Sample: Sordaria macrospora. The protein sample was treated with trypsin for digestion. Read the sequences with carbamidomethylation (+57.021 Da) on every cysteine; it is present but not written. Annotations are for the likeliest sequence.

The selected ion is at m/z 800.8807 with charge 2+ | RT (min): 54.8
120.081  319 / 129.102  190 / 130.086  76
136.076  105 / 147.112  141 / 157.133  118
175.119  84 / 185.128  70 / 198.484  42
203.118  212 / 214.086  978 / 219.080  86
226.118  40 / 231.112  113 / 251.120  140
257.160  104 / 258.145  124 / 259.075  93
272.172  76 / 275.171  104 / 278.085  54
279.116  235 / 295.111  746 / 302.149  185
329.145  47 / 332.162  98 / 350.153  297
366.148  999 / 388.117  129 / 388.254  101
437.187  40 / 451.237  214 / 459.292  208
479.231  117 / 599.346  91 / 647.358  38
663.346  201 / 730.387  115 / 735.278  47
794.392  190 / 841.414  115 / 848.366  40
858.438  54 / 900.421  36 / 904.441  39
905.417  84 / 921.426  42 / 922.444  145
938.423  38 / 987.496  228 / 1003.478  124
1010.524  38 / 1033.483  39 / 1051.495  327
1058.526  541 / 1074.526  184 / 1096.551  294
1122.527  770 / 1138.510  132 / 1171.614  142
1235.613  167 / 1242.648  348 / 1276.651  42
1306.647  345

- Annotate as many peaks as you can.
  147.112 [y1 +K]; 275.171 [y2 +Q]; 388.254 [y3 +L]; 459.292 [y4 +A]; 663.346 [y6 +GM[Oxidation]]; 794.392 [y7 +M]; 922.444 [y8 +Q]; 1051.495 [y9 +E]; 1122.527 [y10 +A]; 1235.613 [y11 +I]; 1306.647 [y12 +A]; 295.111 [b2 +FM[Oxidation]]; 366.148 [b3 +A]; 479.231 [b4 +I]; 129.102 [y1-H2O]; 130.086 [y1-NH3]; 257.160 [y2-H2O]; 258.145 [y2-NH3]; 599.346 [y6-CH4SO]; 730.387 [y7-CH4SO]; 905.417 [y8-NH3]; 987.496 [y9-CH4SO]; 1033.483 [y9-H2O]; 1058.526 [y10-CH4SO]; 1171.614 [y11-CH4SO]; 1242.648 [y12-CH4SO]; 231.112 [b2-CH4SO]; 302.149 [b3-CH4SO]; 451.237 [a4]; 157.133 [int. AI-CO]; 185.128 [int. AI]; 219.080 [int. M[Oxidation]A]; 329.145 [int. AEQ]; 332.162 [int. M[Oxidation]AI]; 120.081 [Imm-F]

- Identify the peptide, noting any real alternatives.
  FM[Oxidation]AIAEQMGM[Oxidation]ALQK, 90%; FM[Oxidation]AIAEQM[Oxidation]GMALQK, 5%
Positional isomers that this scan does not fully resolve.

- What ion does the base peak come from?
  The peak at m/z 366.148 comes from b3, that is, the first 3 residues (FMA), charge 1+.

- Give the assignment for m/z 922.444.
  The annotation at m/z 922.444 is y8, which stands for the last 8 residues (QMGMALQK), charge 1+.

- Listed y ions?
  y1, y2, y3, y4, y6, y7, y8, y9, y10, y11 and y12.

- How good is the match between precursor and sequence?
  Against the calculated m/z of 800.8802, the error is +0.6 ppm.